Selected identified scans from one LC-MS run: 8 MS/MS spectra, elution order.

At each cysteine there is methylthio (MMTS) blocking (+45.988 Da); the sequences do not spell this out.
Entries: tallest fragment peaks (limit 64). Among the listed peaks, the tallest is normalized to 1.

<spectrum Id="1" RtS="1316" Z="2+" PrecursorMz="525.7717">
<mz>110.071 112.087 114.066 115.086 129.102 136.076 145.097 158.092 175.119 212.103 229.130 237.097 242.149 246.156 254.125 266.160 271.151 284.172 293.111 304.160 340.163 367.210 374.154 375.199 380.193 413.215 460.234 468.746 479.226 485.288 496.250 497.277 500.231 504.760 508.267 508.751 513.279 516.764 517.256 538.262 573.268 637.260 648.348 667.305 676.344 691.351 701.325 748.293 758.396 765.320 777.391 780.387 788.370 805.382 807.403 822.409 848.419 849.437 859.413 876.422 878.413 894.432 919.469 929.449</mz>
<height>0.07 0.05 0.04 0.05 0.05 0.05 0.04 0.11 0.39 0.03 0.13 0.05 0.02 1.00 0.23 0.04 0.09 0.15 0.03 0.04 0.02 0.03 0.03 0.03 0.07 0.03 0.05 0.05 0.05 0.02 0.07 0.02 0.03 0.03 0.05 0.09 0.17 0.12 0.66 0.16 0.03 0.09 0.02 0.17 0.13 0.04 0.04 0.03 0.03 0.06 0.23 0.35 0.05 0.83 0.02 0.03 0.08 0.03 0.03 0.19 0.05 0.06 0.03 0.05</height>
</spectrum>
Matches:
- NRLEYEAR (confidence 99%)
Explained peaks:
| m/z | ion |
|---|---|
| 246.156 | y2 |
| 805.382 | b6 |
| 517.256 | precursor-NH3^2 |
| 175.119 | y1 |
| 780.387 | y6 |
| 777.391 | a6 |
| 254.125 | b2-NH3 |
| 876.422 | b7 |
| 667.305 | y5 |
| 513.279 | b4 |
| 538.262 | y4 |
| 229.130 | y2-NH3 |
| 676.344 | b5 |
| 516.764 | precursor-H2O^2 |
| 158.092 | y1-NH3 |
| 271.151 | b2 |
| 496.250 | b4-NH3 |
| 112.087 | imm. R-NH3 |
| 468.746 | y7^2 |
| 136.076 | imm. Y |
| 460.234 | y7-NH3^2 |
| 367.210 | b3-NH3 |
| 919.469 | y7-NH3 |
| 293.111 | internal EY |
| 375.199 | y3 |
| 648.348 | a5 |

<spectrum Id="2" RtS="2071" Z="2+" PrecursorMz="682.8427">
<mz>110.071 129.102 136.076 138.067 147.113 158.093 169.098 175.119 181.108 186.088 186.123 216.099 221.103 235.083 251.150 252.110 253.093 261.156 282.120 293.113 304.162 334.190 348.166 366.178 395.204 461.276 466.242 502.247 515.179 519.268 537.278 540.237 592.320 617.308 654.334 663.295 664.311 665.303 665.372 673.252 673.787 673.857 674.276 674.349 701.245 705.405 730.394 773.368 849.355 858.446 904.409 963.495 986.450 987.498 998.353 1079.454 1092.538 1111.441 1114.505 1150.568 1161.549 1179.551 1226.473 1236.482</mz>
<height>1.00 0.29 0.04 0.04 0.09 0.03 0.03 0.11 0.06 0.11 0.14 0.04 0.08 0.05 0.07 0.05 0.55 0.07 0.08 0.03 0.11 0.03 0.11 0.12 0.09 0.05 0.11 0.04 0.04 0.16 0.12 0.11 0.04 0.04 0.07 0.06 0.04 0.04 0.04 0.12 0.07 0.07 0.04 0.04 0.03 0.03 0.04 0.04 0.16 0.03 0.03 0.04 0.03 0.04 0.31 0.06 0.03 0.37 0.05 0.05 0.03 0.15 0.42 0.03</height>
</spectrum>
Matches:
- GKSEEEIMSINK (confidence 90%)
Explained peaks:
| m/z | ion |
|---|---|
| 129.102 | y1-H2O |
| 1179.551 | y10 |
| 186.123 | b2 |
| 147.113 | y1 |
| 654.334 | y11^2 |
| 261.156 | y2 |
| 461.276 | y4 |
| 963.495 | y8 |
| 592.320 | y5 |
| 773.368 | b7 |
| 169.098 | b2-NH3 |
| 1161.549 | y10-H2O |
| 1092.538 | y9 |
| 705.405 | y6 |
| 904.409 | b8 |

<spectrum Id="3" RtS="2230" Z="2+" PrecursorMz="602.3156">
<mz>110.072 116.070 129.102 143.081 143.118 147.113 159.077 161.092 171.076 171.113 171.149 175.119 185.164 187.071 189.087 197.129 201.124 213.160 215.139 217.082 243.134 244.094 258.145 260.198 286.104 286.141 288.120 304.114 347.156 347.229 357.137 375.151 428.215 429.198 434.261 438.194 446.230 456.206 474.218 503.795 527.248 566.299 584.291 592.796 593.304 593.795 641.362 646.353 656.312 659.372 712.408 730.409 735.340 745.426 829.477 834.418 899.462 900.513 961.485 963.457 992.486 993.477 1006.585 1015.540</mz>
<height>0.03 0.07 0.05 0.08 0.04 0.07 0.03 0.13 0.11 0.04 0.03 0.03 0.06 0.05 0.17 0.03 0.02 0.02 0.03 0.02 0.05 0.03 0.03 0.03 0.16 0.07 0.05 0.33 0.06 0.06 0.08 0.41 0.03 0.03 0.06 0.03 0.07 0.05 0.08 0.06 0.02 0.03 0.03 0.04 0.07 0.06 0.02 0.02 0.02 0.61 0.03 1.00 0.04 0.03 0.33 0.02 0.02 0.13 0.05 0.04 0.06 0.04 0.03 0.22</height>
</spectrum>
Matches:
- STDAVAGPASSLK (confidence 99%)
Explained peaks:
| m/z | ion |
|---|---|
| 730.409 | y8 |
| 659.372 | y7 |
| 375.151 | b4 |
| 829.477 | y9 |
| 304.114 | b3 |
| 1015.540 | y11 |
| 189.087 | b2 |
| 286.104 | b3-H2O |
| 900.513 | y10 |
| 161.092 | a2 |
| 171.076 | b2-H2O |
| 357.137 | b4-H2O |
| 474.218 | b5 |
| 147.113 | y1 |
| 593.304 | precursor-H2O^2 |
| 286.141 | internal DAV |
| 593.795 | precursor-NH3^2 |
| 347.156 | a4 |
| 434.261 | y4 |
| 347.229 | y3 |
| 456.206 | b5-H2O |
| 187.071 | internal DA |
| 129.102 | y1-H2O |
| 288.120 | internal TDA |
| 143.118 | internal AV-CO |
| 171.113 | internal AV |
| 159.077 | internal AS |
| 260.198 | y2 |
| 201.124 | internal SL |
| 217.082 | internal TD |
| 527.248 | b6-H2O |
| 641.362 | y7-H2O |

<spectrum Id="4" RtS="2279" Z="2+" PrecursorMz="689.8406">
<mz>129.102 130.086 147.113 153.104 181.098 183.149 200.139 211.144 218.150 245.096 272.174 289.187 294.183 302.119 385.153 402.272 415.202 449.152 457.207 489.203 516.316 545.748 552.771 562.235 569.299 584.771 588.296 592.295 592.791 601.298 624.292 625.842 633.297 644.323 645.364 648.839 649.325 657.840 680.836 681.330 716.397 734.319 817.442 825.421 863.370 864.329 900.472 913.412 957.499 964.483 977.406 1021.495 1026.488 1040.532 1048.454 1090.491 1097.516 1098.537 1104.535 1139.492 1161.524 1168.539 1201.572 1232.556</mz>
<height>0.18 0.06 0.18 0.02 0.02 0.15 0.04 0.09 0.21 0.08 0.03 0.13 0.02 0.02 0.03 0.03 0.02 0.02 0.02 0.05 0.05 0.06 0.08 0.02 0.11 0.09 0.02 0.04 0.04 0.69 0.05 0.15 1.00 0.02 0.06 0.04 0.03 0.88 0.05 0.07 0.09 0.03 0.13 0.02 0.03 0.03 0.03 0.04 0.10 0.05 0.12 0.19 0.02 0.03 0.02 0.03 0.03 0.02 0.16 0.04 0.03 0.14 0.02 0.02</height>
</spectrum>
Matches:
- LPM(+15.99)GM(+15.99)TAENLAAK (confidence 99%)
Explained peaks:
| m/z | ion |
|---|---|
| 633.297 | y12^2 |
| 657.840 | precursor-CH4SO^2 |
| 601.298 | y12-CH4SO^2 |
| 218.150 | y2 |
| 1021.495 | y10 |
| 147.113 | y1 |
| 129.102 | y1-H2O |
| 1104.535 | y11-CH4SO |
| 183.149 | a2 |
| 1168.539 | y11 |
| 817.442 | y8 |
| 289.187 | y3 |
| 977.406 | b9 |
| 957.499 | y10-CH4SO |
| 211.144 | b2 |
| 716.397 | y7 |
| 584.771 | y11^2 |
| 245.096 | internal PM(+15.99) |
| 552.771 | y11-CH4SO^2 |
| 681.330 | precursor-NH3^2 |
| 645.364 | y6 |
| 130.086 | y1-NH3 |
| 680.836 | precursor-H2O^2 |
| 624.292 | y12-H2O^2 |
| 964.483 | y9 |
| 516.316 | y5 |
| 913.412 | b9-CH4SO |
| 200.139 | y2-H2O |
| 1161.524 | b11 |
| 863.370 | b8 |
| 402.272 | y4 |
| 734.319 | b7 |
| 1090.491 | b10 |
| 562.235 | b5 |
| 1232.556 | b12 |
| 302.119 | internal PM(+15.99)G |
| 294.183 | b3-CH4SO |
| 449.152 | internal PM(+15.99)GM(+15.99) |
| 415.202 | b4 |
| 1026.488 | b10-CH4SO |

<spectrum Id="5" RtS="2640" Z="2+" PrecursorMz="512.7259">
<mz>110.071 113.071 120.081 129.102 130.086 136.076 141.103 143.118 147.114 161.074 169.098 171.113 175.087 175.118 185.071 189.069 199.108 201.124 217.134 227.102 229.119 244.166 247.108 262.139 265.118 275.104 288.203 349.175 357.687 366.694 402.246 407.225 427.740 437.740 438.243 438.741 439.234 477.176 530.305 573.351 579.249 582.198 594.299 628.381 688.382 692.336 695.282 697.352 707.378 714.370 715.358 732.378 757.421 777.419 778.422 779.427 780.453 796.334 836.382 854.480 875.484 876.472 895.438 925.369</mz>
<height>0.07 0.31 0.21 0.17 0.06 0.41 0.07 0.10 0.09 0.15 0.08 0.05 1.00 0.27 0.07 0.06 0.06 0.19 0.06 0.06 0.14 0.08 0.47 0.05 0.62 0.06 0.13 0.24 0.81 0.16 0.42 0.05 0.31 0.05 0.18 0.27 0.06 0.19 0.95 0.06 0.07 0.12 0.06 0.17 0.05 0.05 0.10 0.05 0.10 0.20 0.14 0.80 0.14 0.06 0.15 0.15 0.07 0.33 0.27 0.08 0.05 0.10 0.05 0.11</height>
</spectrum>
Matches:
- VETLECER (confidence 90%)
Explained peaks:
| m/z | ion |
|---|---|
| 796.334 | y6 |
| 175.118 | y1 |
| 201.124 | a2 |
| 229.119 | b2 |
| 582.198 | y4 |
| 925.369 | y7 |
| 695.282 | y5 |

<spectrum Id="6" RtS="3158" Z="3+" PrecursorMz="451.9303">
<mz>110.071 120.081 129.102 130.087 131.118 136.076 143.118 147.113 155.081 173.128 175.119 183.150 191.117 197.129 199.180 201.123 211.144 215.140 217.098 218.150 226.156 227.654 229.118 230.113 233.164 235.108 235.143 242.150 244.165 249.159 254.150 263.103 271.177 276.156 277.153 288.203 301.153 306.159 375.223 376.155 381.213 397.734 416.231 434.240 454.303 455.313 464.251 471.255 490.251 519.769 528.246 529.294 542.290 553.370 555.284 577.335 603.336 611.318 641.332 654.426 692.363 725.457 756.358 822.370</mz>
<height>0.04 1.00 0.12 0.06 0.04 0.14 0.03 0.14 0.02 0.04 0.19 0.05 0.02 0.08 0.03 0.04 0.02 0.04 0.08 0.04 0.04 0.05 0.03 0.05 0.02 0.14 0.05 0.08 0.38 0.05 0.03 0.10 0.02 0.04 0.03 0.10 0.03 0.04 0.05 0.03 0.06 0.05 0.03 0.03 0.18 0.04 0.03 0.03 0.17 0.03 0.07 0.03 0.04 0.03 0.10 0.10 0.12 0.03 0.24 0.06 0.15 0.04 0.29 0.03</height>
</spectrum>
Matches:
- LQTQASATVPIPK (confidence 99%)
Explained peaks:
| m/z | ion |
|---|---|
| 244.165 | y2 |
| 454.303 | y4 |
| 147.113 | y1 |
| 129.102 | y1-H2O |
| 242.150 | b2 |
| 130.087 | y1-NH3 |
| 227.654 | y4^2 |
| 230.113 | internal ASA |
| 226.156 | y2-H2O |
| 725.457 | y7 |
| 542.290 | b5 |
| 553.370 | y5 |
| 611.318 | b6-H2O |
| 301.153 | internal TQA |
| 471.255 | b4 |

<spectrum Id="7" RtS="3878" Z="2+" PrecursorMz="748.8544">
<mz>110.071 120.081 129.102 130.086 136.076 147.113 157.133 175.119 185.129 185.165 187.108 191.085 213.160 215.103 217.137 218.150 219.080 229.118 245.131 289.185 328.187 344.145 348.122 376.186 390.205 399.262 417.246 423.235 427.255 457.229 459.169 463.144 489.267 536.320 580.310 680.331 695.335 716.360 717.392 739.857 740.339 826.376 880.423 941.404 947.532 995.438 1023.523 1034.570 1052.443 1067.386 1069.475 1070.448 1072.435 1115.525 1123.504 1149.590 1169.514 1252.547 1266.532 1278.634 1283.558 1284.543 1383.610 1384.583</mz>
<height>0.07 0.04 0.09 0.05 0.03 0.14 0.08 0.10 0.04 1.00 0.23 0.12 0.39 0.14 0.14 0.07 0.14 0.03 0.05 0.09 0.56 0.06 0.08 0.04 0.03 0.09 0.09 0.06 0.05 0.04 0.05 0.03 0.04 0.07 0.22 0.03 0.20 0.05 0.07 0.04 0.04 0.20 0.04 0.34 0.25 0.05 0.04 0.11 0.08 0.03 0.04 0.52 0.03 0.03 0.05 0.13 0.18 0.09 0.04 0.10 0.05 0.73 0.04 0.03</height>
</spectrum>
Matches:
- M(+15.99)AEDSPNTVLTFR (confidence 99%)
Explained peaks:
| m/z | ion |
|---|---|
| 947.532 | y8 |
| 219.080 | b2 |
| 1149.590 | y10 |
| 191.085 | a2 |
| 1034.570 | y9 |
| 1278.634 | y11 |
| 175.119 | y1 |
| 348.122 | b3 |
| 536.320 | y4 |
| 423.235 | y3 |
| 120.081 | imm. F |
| 740.339 | precursor-NH3^2 |
| 739.857 | precursor-H2O^2 |
| 463.144 | b4 |

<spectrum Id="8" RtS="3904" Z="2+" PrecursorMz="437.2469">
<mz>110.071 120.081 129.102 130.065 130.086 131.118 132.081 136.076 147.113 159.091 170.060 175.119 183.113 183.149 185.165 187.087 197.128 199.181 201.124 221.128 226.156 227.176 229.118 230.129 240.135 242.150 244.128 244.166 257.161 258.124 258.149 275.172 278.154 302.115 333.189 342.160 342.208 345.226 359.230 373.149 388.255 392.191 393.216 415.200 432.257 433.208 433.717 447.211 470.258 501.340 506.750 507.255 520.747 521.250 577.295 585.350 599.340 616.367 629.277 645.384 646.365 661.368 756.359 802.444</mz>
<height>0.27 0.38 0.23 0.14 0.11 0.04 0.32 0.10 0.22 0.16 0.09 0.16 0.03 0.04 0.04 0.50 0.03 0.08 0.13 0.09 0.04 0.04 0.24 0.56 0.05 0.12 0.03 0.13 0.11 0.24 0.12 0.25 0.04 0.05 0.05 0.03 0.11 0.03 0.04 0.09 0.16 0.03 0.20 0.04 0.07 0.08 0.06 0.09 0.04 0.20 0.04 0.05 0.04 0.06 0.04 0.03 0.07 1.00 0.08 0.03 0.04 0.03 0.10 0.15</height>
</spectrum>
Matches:
- AWDLLQK (confidence 99%)
Explained peaks:
| m/z | ion |
|---|---|
| 616.367 | y5 |
| 230.129 | a2 |
| 275.172 | y2 |
| 258.124 | b2 |
| 229.118 | internal DL |
| 129.102 | y1-H2O |
| 147.113 | y1 |
| 393.216 | y6-NH3^2 |
| 501.340 | y4 |
| 388.255 | y3 |
| 159.091 | imm. W |
| 802.444 | y6 |
| 201.124 | internal DL-CO |
| 242.150 | internal LQ |
| 130.086 | y1-NH3 |
| 257.161 | y2-H2O |
| 373.149 | b3 |
| 199.181 | internal LL-CO |
| 599.340 | y5-NH3 |
| 302.115 | internal WD |
| 415.200 | internal WDL |
| 470.258 | internal DLLQ |
| 227.176 | internal LL |

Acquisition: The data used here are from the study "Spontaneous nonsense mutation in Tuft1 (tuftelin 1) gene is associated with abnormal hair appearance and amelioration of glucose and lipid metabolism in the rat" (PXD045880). The sample analysed here came from Rattus norvegicus. Conditions of this sample: strain: BXH6 recombinant inbred; material: liver; genotype: wild type. Protein cleavage by trypsin. Instrument: Orbitrap Exploris 480 (fragmentation by HCD).